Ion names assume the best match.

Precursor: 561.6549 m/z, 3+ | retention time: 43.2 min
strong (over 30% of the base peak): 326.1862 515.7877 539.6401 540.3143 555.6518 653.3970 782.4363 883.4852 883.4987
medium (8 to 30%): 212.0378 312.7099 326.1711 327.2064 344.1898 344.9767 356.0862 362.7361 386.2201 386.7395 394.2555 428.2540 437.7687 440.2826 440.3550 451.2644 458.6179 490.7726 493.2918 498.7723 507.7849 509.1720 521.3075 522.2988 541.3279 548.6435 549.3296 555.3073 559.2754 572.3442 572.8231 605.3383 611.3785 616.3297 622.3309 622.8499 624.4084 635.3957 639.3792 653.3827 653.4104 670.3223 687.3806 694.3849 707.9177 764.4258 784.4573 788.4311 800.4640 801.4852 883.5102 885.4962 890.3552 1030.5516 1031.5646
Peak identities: 326.1862 is y3, 327.2064 is y6^2+, 344.1898 is b6^2+, 451.2644 is b8^2+, 515.7877 is b9^2+, 522.2988 is y5-18, 540.3143 is y5, 555.3073 is y10-18^2+, 555.6518 is prec-18^3+, 622.8499 is b11^2+, 635.3957 is y6-18, 653.3970 is y6, 687.3806 is b6, 764.4258 is y7-18, 782.4363 is y7, 800.4640 is b7, 883.4852 is y8, 883.5102 is b8-18, 1030.5516 is b9
Candidate: KKLADMLTEITLGLH, probability 99%
Modifications: none | Molecular formula: C75H131N19O22S | Calculated monoisotopic mass: 1681.9437 Da | Mass error: -0.5 ppm | Matched intensity: 46% | Organism: Mus musculus

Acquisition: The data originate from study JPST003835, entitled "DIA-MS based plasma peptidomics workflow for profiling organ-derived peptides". The sample is from Mus musculus. Sample conditions: material: liver; extract: endogenous peptide extract. Protease treatment was omitted before the peptides were measured. The instrument in this experiment was timsTOF HT.